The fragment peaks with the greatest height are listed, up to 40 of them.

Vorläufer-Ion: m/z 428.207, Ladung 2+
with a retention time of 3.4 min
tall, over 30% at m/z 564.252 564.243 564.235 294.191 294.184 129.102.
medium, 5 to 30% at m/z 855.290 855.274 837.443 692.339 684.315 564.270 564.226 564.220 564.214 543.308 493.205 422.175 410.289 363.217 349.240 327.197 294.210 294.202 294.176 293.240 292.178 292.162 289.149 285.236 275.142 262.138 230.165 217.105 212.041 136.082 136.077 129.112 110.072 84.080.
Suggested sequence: YKAAC[Carbamidomethyl]DK
Conf.: very strong, 99%
Alternative assignments: none close
Mods: carbamidomethylation on C5
Formula: C36H58N10O12S
Share of listed intensity explained: 35%
Bonds covered: 5 of 6
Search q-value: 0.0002
Stretches of unproven order: D6-K7
Fragment ions:
y2: 262.138
y3: 422.175
y4: 493.205
y5: 564.243
y6: 692.339
b2: 292.162
y1-H2O: 129.102
b2-NH3: 275.142
imm K-NH3: 84.080
imm Y: 136.077

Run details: Species: Streptomyces globisporus. Streptomyces isolates from the rhizosphere of wild medicinal plants are screened for novel bioactive compounds, with shotgun proteomics used to support discovery and characterization. Isolates were grown in ISP-4 broth for three days and their intracellular proteins were profiled. Recorded for this sample: material: mycelium; setting: rhizosphere isolate of wild medicinal plants; medium: ISP-4 broth; time: 3 days growth; extract: intracellular proteins, tryptic digest. Cleavage enzyme: trypsin. Instrument used: TripleTOF 5600.